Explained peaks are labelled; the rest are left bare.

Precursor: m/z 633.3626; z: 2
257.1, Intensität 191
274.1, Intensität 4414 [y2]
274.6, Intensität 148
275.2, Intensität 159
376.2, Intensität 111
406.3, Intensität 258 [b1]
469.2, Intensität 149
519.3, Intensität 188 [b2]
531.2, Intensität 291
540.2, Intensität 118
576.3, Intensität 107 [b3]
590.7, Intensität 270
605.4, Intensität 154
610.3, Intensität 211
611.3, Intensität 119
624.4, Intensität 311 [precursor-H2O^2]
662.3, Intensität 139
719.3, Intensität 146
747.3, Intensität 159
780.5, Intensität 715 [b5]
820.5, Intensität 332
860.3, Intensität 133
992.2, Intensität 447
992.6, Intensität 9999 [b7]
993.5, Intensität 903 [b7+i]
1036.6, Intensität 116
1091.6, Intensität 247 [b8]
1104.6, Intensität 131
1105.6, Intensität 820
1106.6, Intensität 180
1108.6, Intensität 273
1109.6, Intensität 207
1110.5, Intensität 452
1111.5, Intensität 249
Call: [TMTpro]-TLGGFPDVR
Conf.: almost certain, 99%
Backbone bonds with an ion: 6 of 8
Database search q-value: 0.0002
Source protein: NADH-dependent dehydrogenase (KY5_0820, A0A291Q2V0)
Position in protein: 23-31
Organism: Streptomyces formicae
Stretches of unproven order: G4-F5, P6-D7

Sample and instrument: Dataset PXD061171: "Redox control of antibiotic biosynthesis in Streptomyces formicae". Sample from Streptomyces formicae. The digestion used trypsin. Fragmentation: CID; instrument: Orbitrap Eclipse. The fragment scans are low resolution (about ±0.5 m/z).